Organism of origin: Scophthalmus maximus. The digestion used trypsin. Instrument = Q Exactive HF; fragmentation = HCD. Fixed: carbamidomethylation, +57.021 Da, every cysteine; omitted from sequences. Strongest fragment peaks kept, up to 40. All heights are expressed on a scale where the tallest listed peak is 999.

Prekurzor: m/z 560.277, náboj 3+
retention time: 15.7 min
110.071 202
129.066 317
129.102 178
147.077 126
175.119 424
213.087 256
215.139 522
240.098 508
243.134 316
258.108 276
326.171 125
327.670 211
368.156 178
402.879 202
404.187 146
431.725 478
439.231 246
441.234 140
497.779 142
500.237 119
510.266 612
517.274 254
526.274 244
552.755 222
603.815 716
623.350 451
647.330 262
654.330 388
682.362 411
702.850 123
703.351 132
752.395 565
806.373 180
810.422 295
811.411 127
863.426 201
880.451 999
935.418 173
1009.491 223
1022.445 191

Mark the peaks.
175.119 → y1+ +R
526.274 → y4+ +HVD
682.362 → y6+ +GV
810.422 → y7+ +Q
441.234 → y8++ +A
497.779 → y9++ +I
603.815 → y11++ +PD
647.330 → y12++ +S
258.108 → b2+ +EQ
702.850 → y13-NH3++
240.098 → b2-H2O+
368.156 → b3-H2O+
326.171 → internal PDI
110.071 → immonium H
703.351 → y13-NH3++ M+1

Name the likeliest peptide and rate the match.
* EQQSPDIAQGVHVDR - 99%

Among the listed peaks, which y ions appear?
y1, y4, y6, y7, y8, y9, y11 and y12.